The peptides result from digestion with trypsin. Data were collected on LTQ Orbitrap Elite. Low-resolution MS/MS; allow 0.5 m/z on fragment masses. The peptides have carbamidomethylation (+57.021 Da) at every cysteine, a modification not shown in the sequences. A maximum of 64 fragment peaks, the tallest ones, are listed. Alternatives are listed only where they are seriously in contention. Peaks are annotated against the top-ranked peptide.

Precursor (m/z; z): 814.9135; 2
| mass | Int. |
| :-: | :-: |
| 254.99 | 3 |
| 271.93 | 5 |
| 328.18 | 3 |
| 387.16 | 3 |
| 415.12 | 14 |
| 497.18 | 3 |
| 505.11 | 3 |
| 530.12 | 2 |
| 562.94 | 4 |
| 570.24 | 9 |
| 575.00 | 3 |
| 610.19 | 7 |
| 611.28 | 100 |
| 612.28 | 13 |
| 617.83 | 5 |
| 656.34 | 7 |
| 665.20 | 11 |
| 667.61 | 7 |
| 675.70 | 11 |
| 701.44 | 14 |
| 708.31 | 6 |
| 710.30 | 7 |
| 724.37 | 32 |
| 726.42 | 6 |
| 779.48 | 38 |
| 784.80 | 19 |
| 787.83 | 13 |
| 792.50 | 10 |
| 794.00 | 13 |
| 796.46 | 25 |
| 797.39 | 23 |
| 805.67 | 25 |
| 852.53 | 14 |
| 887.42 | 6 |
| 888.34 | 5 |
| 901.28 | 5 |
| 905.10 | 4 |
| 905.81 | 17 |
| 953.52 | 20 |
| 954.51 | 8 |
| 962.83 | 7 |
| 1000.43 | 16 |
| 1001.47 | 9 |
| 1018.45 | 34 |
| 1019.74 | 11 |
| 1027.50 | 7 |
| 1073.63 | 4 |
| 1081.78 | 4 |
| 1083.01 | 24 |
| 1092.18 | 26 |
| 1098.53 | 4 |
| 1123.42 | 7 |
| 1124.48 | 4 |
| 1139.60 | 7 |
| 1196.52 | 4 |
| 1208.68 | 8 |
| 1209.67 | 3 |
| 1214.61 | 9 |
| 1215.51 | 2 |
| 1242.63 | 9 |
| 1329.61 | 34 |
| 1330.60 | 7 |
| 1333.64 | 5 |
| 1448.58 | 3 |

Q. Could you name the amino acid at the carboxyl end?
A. R = arginine.

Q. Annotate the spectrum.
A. 328.18 (y2 +FR[Label:13C(6)]); 415.12 (y3 +S); 611.28 (y5 +PV); 724.37 (y6 +L); 852.53 (y7 +Q); 953.52 (y8 +T); 1242.63 (y10 +CE); 1329.61 (y11 +S); 665.20 (y11++); 387.16 (b3 +WLS); 1018.45 (b8); 1214.61 (b10 +PV); 1448.58 (b12 +SF); 497.18 (y4-NH3); 887.42 (b7-H2O); 1000.43 (b8-H2O); 1098.53 (b9-NH3); 1196.52 (b10-H2O); 805.67 (parent-H2O++); 612.28 (y5 13C); 954.51 (y8 13C); 1215.51 (b10 13C); 1330.60 (y11 13C)

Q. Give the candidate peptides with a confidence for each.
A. WLSCETQLPVSFR[Label:13C(6)]
Est. probability: 99%
Also possible: none close

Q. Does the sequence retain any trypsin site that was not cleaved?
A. None were missed.

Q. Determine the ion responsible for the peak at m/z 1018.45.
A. Assignment for m/z 1018.45: b8, i.e. the first 8 residues (WLSCETQL), charge 1+.

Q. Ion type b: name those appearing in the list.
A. b3, b8, b10 and b12.